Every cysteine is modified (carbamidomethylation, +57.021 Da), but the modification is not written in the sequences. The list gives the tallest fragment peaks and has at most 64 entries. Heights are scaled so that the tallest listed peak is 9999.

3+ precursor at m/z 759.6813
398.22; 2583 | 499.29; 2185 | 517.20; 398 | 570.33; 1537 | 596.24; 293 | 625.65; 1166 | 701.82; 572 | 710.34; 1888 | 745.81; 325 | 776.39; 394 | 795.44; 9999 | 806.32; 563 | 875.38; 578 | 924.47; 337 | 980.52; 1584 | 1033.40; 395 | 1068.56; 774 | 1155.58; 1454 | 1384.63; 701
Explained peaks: 499.29 -> y4, 570.33 -> y5 +A, 795.44 -> y7 +PQ, 398.22 -> y7^2+, 980.52 -> y9 +GQ, 1033.40 -> b9-18, 517.20 -> b9-18^2+
Top hit: RPS(ph)QEQSASASSGQPQAPLNR as its M+1 isotope (prob. 0.90)
Modified residues: phosphorylation on S3 | Calculated mass: 2275.0343 Da | Bond coverage: 4 of 20 | Observed mass: 2276.022 Da (M+1 peak)

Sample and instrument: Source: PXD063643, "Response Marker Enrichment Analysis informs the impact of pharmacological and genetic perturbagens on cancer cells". Sample: Homo sapiens. The sample: strain: HL-60; material: acute myeloid leukaemia cell line cells; health: acute myeloid leukaemia; treatment: cytarabine; dose: 2 µM; time: 2 h; extract: phosphopeptide enrichment (TiO2). The proteins were cleaved with trypsin. MS instrument: Q Exactive.